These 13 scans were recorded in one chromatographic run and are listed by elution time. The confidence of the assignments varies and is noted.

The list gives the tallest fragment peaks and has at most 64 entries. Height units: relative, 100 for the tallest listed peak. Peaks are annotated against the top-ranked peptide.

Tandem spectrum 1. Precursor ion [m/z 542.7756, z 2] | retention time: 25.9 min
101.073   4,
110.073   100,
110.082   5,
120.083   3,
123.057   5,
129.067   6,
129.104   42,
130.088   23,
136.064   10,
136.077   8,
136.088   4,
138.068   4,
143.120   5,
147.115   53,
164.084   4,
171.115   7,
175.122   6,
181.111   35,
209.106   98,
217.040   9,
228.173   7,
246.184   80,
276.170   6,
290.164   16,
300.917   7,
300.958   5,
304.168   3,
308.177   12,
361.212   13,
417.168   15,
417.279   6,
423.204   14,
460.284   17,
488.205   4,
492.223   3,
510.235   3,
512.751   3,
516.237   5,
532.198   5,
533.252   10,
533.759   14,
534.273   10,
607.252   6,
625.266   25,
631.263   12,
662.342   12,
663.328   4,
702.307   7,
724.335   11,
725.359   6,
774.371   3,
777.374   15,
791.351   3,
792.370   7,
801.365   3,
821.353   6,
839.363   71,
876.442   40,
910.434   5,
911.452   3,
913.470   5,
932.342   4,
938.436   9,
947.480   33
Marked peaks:
mz,ion
110.073,immonium H
129.104,y1-H2O
130.088,y1-NH3
143.120,int AV-CO
147.115,y1
171.115,int AV
181.111,a2
209.106,b2
228.173,y2-H2O
246.184,y2
290.164,b3-H2O
308.177,b3
361.212,y3
417.168,int VDSD
423.204,b4
460.284,y4
492.223,b5-H2O
510.235,b5
607.252,b6-H2O
625.266,b6
662.342,y6
724.335,b7
777.374,y7
821.353,b8-H2O
839.363,b8
876.442,y8
910.434,a9
938.436,b9
947.480,y9
Best hit: HAVDSDVDVK, probability 0.99

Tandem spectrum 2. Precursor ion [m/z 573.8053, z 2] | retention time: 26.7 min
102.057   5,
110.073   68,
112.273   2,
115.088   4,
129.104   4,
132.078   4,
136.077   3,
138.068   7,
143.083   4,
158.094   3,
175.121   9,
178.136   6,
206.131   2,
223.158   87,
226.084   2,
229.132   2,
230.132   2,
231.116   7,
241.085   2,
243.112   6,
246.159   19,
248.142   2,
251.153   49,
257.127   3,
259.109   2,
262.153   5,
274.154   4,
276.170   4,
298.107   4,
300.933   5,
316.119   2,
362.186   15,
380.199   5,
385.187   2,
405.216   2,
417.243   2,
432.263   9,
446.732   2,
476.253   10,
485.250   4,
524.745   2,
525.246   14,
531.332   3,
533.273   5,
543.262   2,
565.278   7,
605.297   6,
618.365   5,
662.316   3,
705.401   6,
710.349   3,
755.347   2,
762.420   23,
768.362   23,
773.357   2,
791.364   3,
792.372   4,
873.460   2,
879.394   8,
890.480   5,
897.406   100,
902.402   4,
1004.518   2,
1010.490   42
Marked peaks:
mz,ion
115.088,a2
143.083,b2
158.094,y1-NH3
175.121,y1
229.132,a3
257.127,b3
262.153,y2
385.187,b4
432.263,y4
531.332,y5
618.365,y6
705.401,y7
755.347,b9-NH3
762.420,y8
873.460,y9-NH3
890.480,y9
1004.518,y10
Best hit: AANQGSSVGISR, probability 0.90

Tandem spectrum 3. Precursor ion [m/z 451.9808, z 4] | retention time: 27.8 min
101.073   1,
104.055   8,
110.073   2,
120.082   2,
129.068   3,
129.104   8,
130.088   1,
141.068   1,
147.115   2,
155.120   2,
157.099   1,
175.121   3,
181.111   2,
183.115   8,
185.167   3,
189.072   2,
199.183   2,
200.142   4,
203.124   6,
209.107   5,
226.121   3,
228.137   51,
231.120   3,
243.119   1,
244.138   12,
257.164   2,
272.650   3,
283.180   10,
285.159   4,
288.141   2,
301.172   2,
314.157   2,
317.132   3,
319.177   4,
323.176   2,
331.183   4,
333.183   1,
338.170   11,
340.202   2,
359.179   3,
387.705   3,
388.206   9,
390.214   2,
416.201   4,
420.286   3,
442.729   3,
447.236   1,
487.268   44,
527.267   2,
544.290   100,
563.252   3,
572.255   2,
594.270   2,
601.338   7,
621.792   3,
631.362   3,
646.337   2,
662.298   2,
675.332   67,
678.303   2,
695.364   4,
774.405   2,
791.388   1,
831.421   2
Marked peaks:
mz,ion
120.082,immonium F
175.121,y1
301.172,y5 2+
487.268,y8-NH3 2+
594.270,b10-NH3 2+
601.338,y5
Best hit: ANDKEEQFNKPEVTR, probability 0.60

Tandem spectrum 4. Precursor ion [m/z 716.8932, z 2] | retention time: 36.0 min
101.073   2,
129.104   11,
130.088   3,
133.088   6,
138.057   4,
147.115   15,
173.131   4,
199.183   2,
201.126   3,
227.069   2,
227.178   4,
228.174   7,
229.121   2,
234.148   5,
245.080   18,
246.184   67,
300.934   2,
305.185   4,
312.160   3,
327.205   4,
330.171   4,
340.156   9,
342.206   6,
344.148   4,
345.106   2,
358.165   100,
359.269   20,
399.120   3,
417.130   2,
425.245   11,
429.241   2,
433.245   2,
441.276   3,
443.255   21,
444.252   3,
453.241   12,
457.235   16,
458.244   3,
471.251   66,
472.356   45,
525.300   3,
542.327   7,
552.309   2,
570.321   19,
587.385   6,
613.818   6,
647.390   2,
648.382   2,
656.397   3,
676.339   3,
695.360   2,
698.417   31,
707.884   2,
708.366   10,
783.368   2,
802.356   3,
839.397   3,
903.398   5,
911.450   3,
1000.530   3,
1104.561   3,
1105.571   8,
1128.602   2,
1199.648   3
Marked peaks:
mz,ion
101.073,immonium Q
129.104,y1-H2O
130.088,y1-NH3
147.115,y1
234.148,y2
305.185,y3
433.245,y4
525.300,b4-H2O
656.397,b5
707.884,precursor-H2O 2+
708.366,precursor-NH3 2+
1000.530,b8
1128.602,b9
1199.648,b10
Best hit: RVTWLSQEQASK, probability 0.90

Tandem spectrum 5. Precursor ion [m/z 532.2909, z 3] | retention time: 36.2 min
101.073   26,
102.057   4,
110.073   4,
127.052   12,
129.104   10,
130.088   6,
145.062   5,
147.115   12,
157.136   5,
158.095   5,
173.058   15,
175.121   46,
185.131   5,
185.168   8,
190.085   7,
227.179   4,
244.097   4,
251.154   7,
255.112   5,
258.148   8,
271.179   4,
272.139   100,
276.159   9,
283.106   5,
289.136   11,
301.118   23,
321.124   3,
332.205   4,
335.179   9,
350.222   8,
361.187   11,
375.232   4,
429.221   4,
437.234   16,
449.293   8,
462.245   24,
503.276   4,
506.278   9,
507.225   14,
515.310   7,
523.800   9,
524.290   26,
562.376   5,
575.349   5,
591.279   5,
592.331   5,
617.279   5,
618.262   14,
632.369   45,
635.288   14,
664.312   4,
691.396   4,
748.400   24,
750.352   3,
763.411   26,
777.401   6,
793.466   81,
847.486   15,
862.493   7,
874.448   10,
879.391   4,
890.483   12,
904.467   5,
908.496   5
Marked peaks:
mz,ion
101.073,immonium Q
110.073,immonium H
129.104,y1-H2O
130.088,y1-NH3
147.115,y1
185.168,a2
335.179,y3
507.225,y5
592.331,b5
617.279,y6-H2O
618.262,y6-NH3
635.288,y6
691.396,b6
748.400,y14 2+
847.486,b8
904.467,y9
Best hit: VLQHNVGVIQGDGMK, probability 0.99

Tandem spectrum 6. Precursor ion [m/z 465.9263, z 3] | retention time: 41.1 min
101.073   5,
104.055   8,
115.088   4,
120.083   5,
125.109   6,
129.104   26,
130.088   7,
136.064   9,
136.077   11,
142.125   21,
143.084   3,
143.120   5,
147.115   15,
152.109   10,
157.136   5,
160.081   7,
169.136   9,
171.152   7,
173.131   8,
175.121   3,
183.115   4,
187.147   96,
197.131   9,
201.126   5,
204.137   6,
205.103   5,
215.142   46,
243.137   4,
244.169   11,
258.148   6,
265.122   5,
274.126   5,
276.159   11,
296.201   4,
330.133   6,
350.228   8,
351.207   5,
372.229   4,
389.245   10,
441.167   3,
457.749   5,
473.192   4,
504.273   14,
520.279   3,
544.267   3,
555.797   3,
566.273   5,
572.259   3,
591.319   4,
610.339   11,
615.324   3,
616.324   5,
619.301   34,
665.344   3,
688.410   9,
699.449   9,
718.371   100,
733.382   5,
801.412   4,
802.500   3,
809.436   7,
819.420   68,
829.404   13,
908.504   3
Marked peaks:
mz,ion
104.055,immonium M
129.104,y1-H2O
130.088,y1-NH3
147.115,y1
187.147,a2
197.131,b2-H2O
215.142,b2
244.169,y2
274.126,int AAM
520.279,y9 2+
555.797,y10 2+
591.319,y11 2+
616.324,b12-H2O 2+
809.436,y7
908.504,y8
Best hit: TLAAMVSNNHIPK, probability 0.99

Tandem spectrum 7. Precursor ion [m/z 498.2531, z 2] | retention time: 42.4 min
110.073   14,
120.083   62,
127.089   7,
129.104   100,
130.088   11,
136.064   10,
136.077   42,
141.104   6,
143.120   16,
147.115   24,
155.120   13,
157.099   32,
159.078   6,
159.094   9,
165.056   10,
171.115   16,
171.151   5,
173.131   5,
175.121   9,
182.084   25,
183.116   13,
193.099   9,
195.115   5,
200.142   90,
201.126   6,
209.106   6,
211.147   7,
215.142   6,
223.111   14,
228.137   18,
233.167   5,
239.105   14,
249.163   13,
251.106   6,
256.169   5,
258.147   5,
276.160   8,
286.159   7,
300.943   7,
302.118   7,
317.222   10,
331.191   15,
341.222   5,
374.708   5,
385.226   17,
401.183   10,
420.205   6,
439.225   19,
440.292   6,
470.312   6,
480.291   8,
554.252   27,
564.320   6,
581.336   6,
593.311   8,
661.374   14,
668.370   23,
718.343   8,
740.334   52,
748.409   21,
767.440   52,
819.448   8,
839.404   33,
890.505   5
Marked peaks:
mz,ion
129.104,a2
130.088,y1-NH3
136.077,immonium Y
147.115,y1
157.099,b2
159.094,immonium W
256.169,b3
258.147,y2-H2O
276.160,y2
385.226,int VVW
420.205,y6 2+
439.225,y3
554.252,y4
740.334,y5
839.404,y6
Best hit: GVVWDYEK, probability 0.99

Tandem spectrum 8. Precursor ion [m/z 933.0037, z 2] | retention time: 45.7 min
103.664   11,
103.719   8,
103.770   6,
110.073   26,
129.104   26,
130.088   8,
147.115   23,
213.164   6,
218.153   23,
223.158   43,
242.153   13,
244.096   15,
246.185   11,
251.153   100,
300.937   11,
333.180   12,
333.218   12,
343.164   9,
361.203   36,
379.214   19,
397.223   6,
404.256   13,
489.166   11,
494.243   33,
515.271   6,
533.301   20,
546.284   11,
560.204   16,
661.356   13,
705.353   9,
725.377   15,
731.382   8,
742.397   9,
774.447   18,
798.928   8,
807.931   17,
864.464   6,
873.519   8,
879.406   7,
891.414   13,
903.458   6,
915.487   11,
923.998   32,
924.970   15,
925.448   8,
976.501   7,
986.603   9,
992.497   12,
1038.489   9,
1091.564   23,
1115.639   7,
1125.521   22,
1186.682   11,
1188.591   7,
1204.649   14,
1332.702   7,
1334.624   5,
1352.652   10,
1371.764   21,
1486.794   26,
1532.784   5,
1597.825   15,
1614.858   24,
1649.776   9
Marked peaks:
mz,ion
110.073,immonium H
129.104,y1-H2O
130.088,y1-NH3
147.115,y1
213.164,int LV
223.158,a2
242.153,int LQ
244.096,int QD
246.185,y2
251.153,b2
333.218,y3
361.203,b3-H2O
379.214,b3
404.256,y4
494.243,b4
533.301,y5
546.284,b10 2+
661.356,y6
731.382,b13 2+
774.447,y7
798.928,y15-H2O 2+
807.931,y15 2+
873.519,y8
879.406,b8
923.998,precursor-H2O 2+
986.603,y9
992.497,b9
1091.564,b10
1115.639,y10
1186.682,y11
1204.649,b11
1332.702,b12
1371.764,y13
1486.794,y14
1532.784,b14
1597.825,y15-NH3
1614.858,y15
Best hit: HLQDGQAELVLQEASVK, probability 0.99
Probably mixed in: KAWENLSFGEGDTVDAK, charge 2, m/z 933.96; its peaks: y2 218.153, y3 333.180, b4 515.271, y7 705.353, b6 742.397, y9 891.414, b8 976.501, y10 1038.489, y11 1125.521, b12 1334.624, y13 1352.652, b15 1649.776

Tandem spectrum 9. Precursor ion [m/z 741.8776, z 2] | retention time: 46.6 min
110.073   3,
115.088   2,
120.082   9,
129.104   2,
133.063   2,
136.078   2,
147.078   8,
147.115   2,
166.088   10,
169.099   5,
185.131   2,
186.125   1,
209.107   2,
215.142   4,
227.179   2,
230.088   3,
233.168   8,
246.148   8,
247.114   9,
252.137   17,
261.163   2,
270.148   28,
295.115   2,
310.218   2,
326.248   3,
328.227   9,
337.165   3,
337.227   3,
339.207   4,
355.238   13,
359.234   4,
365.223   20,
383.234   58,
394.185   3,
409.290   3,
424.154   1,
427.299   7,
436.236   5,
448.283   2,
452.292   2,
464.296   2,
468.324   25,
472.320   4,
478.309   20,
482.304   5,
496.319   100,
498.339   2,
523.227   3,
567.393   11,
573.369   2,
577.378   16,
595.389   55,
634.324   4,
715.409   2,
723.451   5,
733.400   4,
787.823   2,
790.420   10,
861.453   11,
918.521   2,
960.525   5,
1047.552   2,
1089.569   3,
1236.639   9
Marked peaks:
mz,ion
120.082,immonium F
247.114,b2
394.185,b3
523.227,b4
634.324,y6
733.400,y7
790.420,y8
861.453,y9
960.525,y10
1089.569,y11
1236.639,y12
Best hit: VM(+15.99)FEVAGVSEATAR, probability 0.90

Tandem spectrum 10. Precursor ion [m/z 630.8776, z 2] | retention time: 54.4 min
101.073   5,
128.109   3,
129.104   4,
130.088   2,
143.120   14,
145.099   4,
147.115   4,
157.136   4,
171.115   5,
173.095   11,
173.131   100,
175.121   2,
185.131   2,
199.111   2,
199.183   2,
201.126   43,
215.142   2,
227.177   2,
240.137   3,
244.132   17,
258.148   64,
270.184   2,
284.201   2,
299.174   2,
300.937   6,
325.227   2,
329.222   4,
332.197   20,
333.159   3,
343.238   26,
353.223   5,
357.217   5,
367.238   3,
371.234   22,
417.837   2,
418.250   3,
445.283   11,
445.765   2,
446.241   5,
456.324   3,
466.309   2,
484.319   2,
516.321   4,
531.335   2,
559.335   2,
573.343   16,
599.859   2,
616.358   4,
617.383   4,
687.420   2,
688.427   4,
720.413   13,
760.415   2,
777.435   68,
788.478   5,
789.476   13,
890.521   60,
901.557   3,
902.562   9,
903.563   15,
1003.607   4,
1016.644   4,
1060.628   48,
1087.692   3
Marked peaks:
mz,ion
101.073,immonium Q
129.104,y1-H2O
130.088,y1-NH3
143.120,int GI-CO
147.115,y1
157.136,int AI-CO
171.115,int GI
173.131,a2
185.131,int AI
199.183,int II-CO
201.126,b2
227.177,int II
240.137,b3-H2O
258.148,b3
270.184,int VGI
284.201,int GII
299.174,int IGQ
332.197,y3
333.159,int GFGA
343.238,a4
353.223,b4-H2O
371.234,b4
445.283,y4
445.765,y9 2+
456.324,a5
466.309,b5-H2O
484.319,b5
516.321,y5
573.343,y6
720.413,y7
760.415,y8-NH3
777.435,y8
890.521,y9
1003.607,y10
1060.628,y11
Best hit: TVGIIGFGAIGQK, probability 0.99
Probably mixed in: TAAIITAINTIR, charge 2, m/z 629.39; its peaks: b2 173.095, y1 175.121, b3 244.132, b4 357.217, y6 687.420, y7 788.478, y8 901.557

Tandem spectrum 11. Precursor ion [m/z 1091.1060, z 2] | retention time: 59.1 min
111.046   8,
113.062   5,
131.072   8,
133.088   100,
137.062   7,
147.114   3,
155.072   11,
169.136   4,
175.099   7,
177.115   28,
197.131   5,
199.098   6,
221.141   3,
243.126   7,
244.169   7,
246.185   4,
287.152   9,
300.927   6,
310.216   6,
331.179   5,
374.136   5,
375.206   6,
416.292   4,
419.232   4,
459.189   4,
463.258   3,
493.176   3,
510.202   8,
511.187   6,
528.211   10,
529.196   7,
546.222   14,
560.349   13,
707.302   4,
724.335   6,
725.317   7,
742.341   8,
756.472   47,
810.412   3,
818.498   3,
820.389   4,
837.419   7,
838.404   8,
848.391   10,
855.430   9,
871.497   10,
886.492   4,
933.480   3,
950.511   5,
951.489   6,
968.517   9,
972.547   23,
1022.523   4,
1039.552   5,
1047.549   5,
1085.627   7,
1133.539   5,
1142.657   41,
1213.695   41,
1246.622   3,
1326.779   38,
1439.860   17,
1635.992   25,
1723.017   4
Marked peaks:
mz,ion
147.114,y1
169.136,int PV-CO
197.131,int PV
246.185,y2
310.216,int PVI
374.136,int DGNS
416.292,y4
459.189,b5
528.211,b6-H2O
529.196,b6-NH3
546.222,b6
560.349,y6
724.335,b8-H2O
725.317,b8-NH3
742.341,b8
756.472,y8
818.498,y17 2+
837.419,b9-H2O
838.404,b9-NH3
855.430,b9
871.497,y9
950.511,b10-H2O
951.489,b10-NH3
968.517,b10
972.547,y10
1022.523,b11-NH3
1039.552,b11
1085.627,y11
1142.657,y12
1213.695,y13
1326.779,y14
1439.860,y15
1635.992,y17
1723.017,y18
Best hit: TADGNSPVILAGITDPVGSGLVK, probability 0.99

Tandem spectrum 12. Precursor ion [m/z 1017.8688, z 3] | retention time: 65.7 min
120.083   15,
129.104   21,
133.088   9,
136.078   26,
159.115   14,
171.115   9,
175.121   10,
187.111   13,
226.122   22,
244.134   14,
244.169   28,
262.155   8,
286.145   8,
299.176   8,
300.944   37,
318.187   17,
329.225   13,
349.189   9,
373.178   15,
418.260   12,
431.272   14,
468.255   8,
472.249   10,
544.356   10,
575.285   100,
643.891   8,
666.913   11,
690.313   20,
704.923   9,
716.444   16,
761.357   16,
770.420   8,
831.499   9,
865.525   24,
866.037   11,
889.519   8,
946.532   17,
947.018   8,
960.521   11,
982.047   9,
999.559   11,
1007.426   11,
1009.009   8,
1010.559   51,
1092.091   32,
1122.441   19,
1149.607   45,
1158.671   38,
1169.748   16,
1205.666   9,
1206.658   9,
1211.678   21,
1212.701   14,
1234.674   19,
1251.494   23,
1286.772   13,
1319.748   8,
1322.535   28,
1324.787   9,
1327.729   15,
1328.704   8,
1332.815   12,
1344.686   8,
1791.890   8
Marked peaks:
mz,ion
120.083,immonium F
136.078,immonium Y
171.115,b2
175.121,y1
262.155,y2
299.176,int ANL
318.187,b3
349.189,y3
431.272,b4
544.356,b5
575.285,y5
666.913,b12 2+
690.313,y6
716.444,b13 2+
761.357,y7
865.525,b16 2+
1007.426,y9
1122.441,y10
1169.748,b11
1251.494,y11
1322.535,y12
1332.815,b12
Best hit: GLFLLTSKPVLYVANLAEDDMADPESSR, probability 0.90

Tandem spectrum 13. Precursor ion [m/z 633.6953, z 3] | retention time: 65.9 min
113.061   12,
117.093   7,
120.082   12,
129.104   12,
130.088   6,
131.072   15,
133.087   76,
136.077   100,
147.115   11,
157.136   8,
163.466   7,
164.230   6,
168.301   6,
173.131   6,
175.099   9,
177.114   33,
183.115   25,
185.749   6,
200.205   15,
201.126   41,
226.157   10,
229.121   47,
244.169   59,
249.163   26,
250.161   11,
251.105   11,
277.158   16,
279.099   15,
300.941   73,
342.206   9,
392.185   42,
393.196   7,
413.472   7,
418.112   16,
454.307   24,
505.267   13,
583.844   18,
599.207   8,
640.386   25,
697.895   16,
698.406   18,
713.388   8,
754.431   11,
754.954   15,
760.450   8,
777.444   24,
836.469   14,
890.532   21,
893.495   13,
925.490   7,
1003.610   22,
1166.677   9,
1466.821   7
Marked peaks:
mz,ion
129.104,y1-H2O
130.088,y1-NH3
136.077,immonium Y
147.115,y1
201.126,a2
226.157,y2-H2O
229.121,b2
244.169,y2
249.163,int YL-CO
251.105,int DY-CO
277.158,int YL
279.099,int DY
342.206,int LDL
392.185,b3
454.307,y4
505.267,b4
583.844,y9 2+
640.386,y5
697.895,y11 2+
754.431,y12 2+
777.444,y6
890.532,y7
893.495,y14 2+
1003.610,y8
1166.677,y9
Best hit: LDYLDLYLIHWPLPK, probability 0.99

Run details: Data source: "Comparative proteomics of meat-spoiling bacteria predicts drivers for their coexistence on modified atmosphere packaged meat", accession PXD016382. Experimental condition: material: bacterial cells; medium: meat simulation medium; time: exponential growth phase. Digest: trypsin. The measurements used Q Exactive HF-X as the mass spectrometer and HCD for fragmentation.